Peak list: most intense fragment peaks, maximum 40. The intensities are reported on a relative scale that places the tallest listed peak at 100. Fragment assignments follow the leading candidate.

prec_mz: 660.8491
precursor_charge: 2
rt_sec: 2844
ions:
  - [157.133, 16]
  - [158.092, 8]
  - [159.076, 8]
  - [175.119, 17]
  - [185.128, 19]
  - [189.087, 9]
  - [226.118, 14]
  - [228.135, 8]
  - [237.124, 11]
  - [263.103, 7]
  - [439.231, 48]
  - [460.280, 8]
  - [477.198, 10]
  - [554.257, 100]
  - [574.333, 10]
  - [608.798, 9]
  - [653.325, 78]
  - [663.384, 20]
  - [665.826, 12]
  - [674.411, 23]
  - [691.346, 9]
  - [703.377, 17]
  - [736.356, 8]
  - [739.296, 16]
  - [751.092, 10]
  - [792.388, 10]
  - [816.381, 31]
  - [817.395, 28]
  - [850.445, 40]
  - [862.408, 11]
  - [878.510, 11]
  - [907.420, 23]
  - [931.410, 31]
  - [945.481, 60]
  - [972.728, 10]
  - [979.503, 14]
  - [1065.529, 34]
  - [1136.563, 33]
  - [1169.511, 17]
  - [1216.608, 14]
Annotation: y1 +R (175.119); y5 (574.333); y6 +E (703.377); y7 +F (850.445); y9 +SQ (1065.529); y10 +A (1136.563); b2 +AL (185.128); y1-NH3 (158.092); a2 (157.133)
Proposed peptide: ALASQFETLANR (99%)
PTMs: none
Calculated mass: 1319.6834 Da
Matched intensity: 23%
Backbone bonds with an ion: 6 of 11
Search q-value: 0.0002
From protein: Arc1p (ARC1, A0A1D8PSC8)
Position in protein: 33-44
Taxon: Candida albicans
Residues the ladder does not order: A1-L2, S4-Q5, T8-N11

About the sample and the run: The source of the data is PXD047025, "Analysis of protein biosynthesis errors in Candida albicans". The biological material was derived from Candida albicans. Glass-bead lysis, then 12% SDS-PAGE with 8 gel fractions per lane and in-gel tryptic digestion. C18 nanoLC with a 92 min gradient on a Q Exactive, DDA top-10 HCD. Reinjections used exclusion lists of the most abundant peptides. Experimental condition: strain: T0; genotype: wild type; material: cells; medium: YPD; time: exponential phase (OD 1.0-1.5). The digesting enzyme was trypsin. The instrument used was Q Exactive.